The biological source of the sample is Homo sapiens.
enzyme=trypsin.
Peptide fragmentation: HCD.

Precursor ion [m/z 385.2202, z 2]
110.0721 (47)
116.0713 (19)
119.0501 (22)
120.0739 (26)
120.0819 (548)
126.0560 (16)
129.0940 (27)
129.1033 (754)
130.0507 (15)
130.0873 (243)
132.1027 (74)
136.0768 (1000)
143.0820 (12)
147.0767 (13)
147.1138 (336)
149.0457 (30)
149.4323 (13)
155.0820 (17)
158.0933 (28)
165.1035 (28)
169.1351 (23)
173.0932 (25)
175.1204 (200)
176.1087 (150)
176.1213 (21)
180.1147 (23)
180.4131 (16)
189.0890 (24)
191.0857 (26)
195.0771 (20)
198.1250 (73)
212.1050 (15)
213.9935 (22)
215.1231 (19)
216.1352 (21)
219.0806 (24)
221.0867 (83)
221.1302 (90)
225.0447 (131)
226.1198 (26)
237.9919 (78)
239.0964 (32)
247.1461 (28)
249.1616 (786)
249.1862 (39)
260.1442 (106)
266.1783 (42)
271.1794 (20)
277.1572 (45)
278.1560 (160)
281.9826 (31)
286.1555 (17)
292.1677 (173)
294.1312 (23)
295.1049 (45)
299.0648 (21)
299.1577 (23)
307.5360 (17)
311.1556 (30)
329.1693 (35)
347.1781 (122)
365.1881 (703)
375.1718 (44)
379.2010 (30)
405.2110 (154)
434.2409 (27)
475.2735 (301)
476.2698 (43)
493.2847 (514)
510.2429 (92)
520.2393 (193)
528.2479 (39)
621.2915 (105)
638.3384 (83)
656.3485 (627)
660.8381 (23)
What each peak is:
129.1033: y1-H2O
130.0873: y1-NH3
136.0768: imm(Y)
147.1138: y1
191.0857: internal-SM-CO
198.1250: internal-KS-H2O
216.1352: internal-KS
219.0806: internal-SM
247.1461: y4(2+)
249.1616: a2
260.1442: y2-H2O
277.1572: b2
278.1560: y2
292.1677: internal-YK
347.1781: y3-H2O
365.1881: y3
379.2010: internal-YKS
475.2735: y4-H2O
493.2847: y4
510.2429: internal-YKSM
638.3384: y5-H2O
656.3485: y5
Ranked matches:
1. LYKSMK - confident
Error: +7.1 ppm; Bond coverage: 5 of 5; Neutral mass: 768.426 Da; Order taken from the database: none